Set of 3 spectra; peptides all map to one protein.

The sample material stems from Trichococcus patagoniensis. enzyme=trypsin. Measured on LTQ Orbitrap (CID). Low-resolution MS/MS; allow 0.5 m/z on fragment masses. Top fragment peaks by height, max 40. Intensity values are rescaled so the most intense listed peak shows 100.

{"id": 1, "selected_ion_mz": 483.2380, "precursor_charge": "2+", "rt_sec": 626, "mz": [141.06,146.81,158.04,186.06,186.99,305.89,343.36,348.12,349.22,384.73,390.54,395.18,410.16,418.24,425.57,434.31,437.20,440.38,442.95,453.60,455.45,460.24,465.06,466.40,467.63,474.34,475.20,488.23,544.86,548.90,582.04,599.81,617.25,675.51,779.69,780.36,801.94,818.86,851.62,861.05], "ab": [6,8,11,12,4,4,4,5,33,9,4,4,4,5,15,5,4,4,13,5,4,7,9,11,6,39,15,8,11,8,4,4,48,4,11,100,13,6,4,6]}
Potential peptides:
1. NAYENQVK 0.99
Peak assignments: 488.23 [y4]; 617.25 [y5]; 780.36 [y6]; 186.06 [b2]; 349.22 [b3]; 460.24 [b4-H2O]; 158.04 [a2]; 474.34 [precursor-H2O 2+]

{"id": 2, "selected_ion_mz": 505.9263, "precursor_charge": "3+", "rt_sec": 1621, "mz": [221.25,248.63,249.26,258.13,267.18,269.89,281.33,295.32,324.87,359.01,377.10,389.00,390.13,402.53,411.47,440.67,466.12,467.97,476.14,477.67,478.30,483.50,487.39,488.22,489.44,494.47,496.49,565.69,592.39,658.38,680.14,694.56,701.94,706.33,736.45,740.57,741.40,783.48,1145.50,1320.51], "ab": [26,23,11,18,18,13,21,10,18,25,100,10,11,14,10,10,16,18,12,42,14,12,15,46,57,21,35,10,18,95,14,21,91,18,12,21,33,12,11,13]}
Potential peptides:
1. ISGLKYC[+57.0215]EYLNR 0.99
Peak assignments: 402.53 [y3]; 565.69 [y4]; 694.56 [y5]; 1145.50 [y8]; 658.38 [y10 2+]; 701.94 [y11 2+]; 258.13 [b3]

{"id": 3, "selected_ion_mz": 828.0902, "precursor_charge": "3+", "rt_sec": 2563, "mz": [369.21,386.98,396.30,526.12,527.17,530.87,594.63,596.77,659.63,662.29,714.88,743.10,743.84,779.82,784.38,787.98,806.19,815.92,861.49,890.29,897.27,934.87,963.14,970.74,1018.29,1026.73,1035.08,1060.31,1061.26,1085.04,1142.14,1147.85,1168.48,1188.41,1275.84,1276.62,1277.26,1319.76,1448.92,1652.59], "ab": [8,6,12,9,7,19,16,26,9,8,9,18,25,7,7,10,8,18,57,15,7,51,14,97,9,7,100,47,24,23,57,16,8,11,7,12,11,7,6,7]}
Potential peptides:
1. QADVEAFFQEEKPEYVIVAAAK 0.99
Peak assignments: 963.14 [y9]; 1060.31 [y10]; 530.87 [y10 2+]; 1188.41 [y11]; 594.63 [y11 2+]; 659.63 [y12 2+]; 787.98 [y14 2+]; 861.49 [y15 2+]; 934.87 [y16 2+]; 970.74 [y17 2+]; 1035.08 [y18 2+]; 1085.04 [y19 2+]; 1142.14 [y20 2+]; 714.88 [y13-H2O 2+]; 526.12 [b5-NH3]; 743.10 [b7-H2O]; 890.29 [b8-H2O]; 1018.29 [b9-H2O]; 1277.26 [b11-NH3]; 815.92 [b14-H2O 2+]; 897.27 [b15-H2O 2+]; 1061.26 [y10 M+1]

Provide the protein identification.
GDP-L-fucose synthase (fcl, A0A2T5IQ35).

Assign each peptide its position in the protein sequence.
QADVEAFFQEEKPEYVIVAAAK (45-66), NAYENQVK (94-101), ISGLKYCEYLNR (142-153).

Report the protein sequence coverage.
The peptides cover 42 of the 313 residues, i.e. 13%.